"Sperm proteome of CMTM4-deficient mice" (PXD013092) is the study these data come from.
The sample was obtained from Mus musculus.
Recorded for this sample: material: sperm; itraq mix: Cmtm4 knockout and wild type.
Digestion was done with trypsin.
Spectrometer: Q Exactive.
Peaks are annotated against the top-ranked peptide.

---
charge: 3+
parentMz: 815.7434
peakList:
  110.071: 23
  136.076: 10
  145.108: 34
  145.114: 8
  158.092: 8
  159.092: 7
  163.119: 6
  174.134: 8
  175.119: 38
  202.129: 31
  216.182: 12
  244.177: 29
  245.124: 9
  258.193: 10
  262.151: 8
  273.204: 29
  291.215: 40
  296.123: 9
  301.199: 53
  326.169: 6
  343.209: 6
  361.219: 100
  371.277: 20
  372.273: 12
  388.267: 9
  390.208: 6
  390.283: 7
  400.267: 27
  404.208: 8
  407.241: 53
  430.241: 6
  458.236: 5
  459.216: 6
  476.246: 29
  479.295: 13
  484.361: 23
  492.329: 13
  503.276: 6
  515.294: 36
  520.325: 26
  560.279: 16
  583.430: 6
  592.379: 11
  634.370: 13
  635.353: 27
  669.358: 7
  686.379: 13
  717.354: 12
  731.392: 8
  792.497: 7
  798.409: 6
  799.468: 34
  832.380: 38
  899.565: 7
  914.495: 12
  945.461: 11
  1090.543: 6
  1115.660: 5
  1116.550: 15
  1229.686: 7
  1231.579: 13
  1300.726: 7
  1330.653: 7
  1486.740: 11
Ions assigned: {"y1": 291.22, "whole tag": 145.11, "y1-H2O": 273.20, "b5": 560.28, "y3": 479.30, "y4": 592.38, "y6": 792.50}
Proposed sequence: [iTRAQ4plex]-AASADSTTEGTPTDGFTVLSTK[iTRAQ4plex] (0.60)